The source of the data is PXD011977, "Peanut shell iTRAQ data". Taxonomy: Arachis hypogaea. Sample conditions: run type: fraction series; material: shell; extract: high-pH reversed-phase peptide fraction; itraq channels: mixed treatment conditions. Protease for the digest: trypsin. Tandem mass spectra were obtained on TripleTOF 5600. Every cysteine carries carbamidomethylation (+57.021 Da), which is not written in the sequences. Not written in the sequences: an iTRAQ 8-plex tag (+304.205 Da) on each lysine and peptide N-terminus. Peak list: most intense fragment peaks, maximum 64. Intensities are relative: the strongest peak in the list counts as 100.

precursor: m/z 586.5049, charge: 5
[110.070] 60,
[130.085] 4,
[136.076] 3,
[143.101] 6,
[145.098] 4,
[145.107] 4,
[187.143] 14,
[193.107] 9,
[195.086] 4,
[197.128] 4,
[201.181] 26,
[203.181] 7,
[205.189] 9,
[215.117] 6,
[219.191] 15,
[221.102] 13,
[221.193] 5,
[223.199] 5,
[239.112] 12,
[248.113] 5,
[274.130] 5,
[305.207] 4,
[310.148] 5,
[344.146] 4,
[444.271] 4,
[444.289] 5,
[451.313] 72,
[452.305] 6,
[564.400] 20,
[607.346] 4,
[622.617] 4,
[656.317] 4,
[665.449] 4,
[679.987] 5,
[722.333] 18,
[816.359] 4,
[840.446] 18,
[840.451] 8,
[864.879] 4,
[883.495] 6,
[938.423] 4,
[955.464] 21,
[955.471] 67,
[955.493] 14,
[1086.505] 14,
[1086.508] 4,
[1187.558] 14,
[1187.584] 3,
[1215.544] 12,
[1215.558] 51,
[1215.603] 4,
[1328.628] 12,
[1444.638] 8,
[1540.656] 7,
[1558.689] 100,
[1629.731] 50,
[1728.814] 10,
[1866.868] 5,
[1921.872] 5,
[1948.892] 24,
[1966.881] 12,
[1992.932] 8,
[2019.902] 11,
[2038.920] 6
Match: RYTDDMELDDAVHTAILTLK
Conf.: very strong, 99%
Alternative assignments: none
Elemental formula: C114[13C]14H210N32[15N]2O41S
Monoisotopic mass: 2927.5524 Da
Cleavages seen: 15 of 19
Fragment ions: {"y1": 451.313, "y2": 564.400, "y3": 665.449, "b4": 840.451, "b5": 955.471, "b6": 1086.508, "b7": 1215.558, "b8": 1328.628, "b9++": 722.333, "b10": 1558.689, "b11": 1629.731, "b12": 1728.814, "b13+++": 622.617, "b14": 1966.881, "b14+++": 656.317, "b15+++": 679.987, "b2-NH3": 607.346, "b10-H2O": 1540.656, "b14-H2O": 1948.892, "b15-H2O": 2019.902, "a7": 1187.558, "HT-H2O internal": 221.102, "HT internal": 239.112, "HTA internal": 310.148, "LDD internal": 344.146, "H immonium": 110.070, "Y immonium": 136.076}